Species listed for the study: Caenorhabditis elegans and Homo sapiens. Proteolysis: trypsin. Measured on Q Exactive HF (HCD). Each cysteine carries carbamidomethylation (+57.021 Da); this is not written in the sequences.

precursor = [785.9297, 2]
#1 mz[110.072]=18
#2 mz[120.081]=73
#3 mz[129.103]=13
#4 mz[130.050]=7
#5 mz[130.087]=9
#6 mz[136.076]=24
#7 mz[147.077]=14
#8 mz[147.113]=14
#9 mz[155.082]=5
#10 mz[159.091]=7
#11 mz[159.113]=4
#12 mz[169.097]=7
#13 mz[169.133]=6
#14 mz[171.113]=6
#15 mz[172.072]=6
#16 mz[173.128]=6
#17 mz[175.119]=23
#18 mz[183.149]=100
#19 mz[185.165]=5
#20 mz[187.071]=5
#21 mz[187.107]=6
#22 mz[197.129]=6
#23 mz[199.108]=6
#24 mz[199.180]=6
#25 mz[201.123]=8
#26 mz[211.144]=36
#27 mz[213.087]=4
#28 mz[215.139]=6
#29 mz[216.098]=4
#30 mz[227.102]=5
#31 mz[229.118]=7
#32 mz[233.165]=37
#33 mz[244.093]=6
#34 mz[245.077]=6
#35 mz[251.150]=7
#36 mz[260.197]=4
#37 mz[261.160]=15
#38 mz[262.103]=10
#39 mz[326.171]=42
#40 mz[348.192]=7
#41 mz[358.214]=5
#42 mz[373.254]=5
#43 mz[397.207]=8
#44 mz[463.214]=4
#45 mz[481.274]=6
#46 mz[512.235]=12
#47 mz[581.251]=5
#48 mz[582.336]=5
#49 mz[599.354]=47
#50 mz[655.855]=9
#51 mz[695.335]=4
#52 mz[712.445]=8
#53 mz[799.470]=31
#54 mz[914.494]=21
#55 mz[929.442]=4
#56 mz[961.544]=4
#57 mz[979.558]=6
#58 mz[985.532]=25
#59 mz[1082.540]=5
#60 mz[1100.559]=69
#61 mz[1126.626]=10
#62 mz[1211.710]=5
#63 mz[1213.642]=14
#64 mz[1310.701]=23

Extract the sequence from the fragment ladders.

Since the precursor at m/z 785.9297 has charge 2+, its neutral mass is 1569.845 Da.

y series, reading in from the C-terminus, initial value water plus a proton (19.018):
y1 175.119: +156.101 = R
y3 373.254: +198.135 = a gap consistent with V + V
y5 599.354: +226.100 = maybe E + P; order not shown
y6 712.445: +113.091 = L/I
y7 799.470: +87.025 = S
y8 914.494: +115.024 = D
y9 985.532: +71.038 = A
y10 1100.559: +115.027 = D
y11 1213.642: +113.083 = L/I
y12 1310.701: +97.059 = P
How far from the last y ion to MH+? 260.15 = maybe F + L/I; order not shown

Here is the b series, read from the N-terminus and starting from a proton (1.007):
b2 261.160: +260.153 = maybe F + L/I; order not shown
b3 358.214: +97.054 = P

So far the sequence reads [260.153]PLDADSL[226.100][198.135]R, with masses in place of the unread parts. Any L could be I.

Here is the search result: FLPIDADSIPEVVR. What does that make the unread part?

260.153 Da is FL, whose residues add up to 260.152.
226.100 Da is PE, whose residues add up to 226.095.
198.135 Da is VV, whose residues add up to 198.137.
The whole peptide comes to 1569.840 Da, against 1569.845 measured.

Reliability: 0.99
Labelled peaks:
immonium F 120.081
int(SI-CO) 173.128
y1 175.119
int(LP-CO) 183.149
int(DA) 187.071
int(PE-CO) 199.108
int(SI) 201.123
int(LP) 211.144
int(PE) 227.102
int(ID) 229.118
a2 233.165
b2 261.160
int(PID) 326.171
b3 358.214
y3 373.254
int(PIDA) 397.207
int(PIDAD) 512.235
y5-NH3 582.336
y5 599.354
y12²⁺ 655.855
y6 712.445
y7 799.470
y8 914.494
y9 985.532
y10-H2O 1082.540
y10 1100.559
y11 1213.642
y12 1310.701